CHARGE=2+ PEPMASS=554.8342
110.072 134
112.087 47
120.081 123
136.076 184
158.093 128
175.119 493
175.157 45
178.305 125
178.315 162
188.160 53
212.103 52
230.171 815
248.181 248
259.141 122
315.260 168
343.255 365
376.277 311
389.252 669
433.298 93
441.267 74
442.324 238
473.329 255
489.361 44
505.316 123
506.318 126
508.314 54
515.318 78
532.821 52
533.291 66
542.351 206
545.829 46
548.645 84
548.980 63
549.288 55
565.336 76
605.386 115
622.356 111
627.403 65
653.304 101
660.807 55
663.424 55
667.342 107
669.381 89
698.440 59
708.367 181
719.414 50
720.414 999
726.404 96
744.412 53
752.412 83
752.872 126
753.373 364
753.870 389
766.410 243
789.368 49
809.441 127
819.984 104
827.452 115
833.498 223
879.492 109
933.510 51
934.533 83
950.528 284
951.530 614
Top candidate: [TMT6plex]-LVYDITR
Match probability: 0.45
Runners-up: [TMT6plex]-IVYDITR (confidence 0.45); [TMT6plex]-IVYDLTR (confidence 0.05)
Identified fragments (first sequence):
- y1, 175.119
- y3, 389.252
- y5, 667.342
- y6, 766.410
- b1, 343.255
- b2, 442.324
- b3, 605.386
- b4, 720.414
- b5, 833.498
- y1-NH3, 158.093
- y2-NH3, 259.141
- a1, 315.260
- parent-H2O++, 545.829
- R-NH3 immonium, 112.087
- Y immonium, 136.076
- whole tag, 230.171

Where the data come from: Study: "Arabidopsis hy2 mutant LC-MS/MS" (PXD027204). Biological source: Arabidopsis thaliana. Conditions of this sample: strain: Col-4; material: seedlings; genotype: wild type; medium: half-strength Murashige and Skoog, 1% sucrose, agar; fraction: 5. Protein cleavage by trypsin. Spectra were acquired by HCD fragmentation; the instrument was Orbitrap Fusion Lumos.